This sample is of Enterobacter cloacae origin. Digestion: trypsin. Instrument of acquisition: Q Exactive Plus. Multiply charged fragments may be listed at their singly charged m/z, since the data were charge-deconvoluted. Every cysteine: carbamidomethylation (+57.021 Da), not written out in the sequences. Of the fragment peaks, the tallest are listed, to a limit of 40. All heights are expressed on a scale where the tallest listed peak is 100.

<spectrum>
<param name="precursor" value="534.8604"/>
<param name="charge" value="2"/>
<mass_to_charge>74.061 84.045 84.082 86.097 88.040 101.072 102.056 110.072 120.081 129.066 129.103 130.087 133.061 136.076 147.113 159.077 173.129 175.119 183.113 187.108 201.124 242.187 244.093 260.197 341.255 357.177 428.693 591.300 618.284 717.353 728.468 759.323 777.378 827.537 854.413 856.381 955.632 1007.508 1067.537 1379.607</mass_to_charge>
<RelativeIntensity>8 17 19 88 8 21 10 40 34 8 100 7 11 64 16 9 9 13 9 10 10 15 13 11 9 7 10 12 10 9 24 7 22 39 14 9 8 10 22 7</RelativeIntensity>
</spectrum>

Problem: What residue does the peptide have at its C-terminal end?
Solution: K = lysine.

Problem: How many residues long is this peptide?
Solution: 10 residues long.

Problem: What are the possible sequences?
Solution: {"LKVAIANVLK": "99%"}

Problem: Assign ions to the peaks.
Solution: 84.082 Imm-K-NH3, 86.097 Imm-L/I, 129.103 y1-H2O, 130.087 y1-NH3, 147.113 y1, 242.187 b2, 260.197 y2, 341.255 b3, 728.468 y7, 827.537 y8, 955.632 y9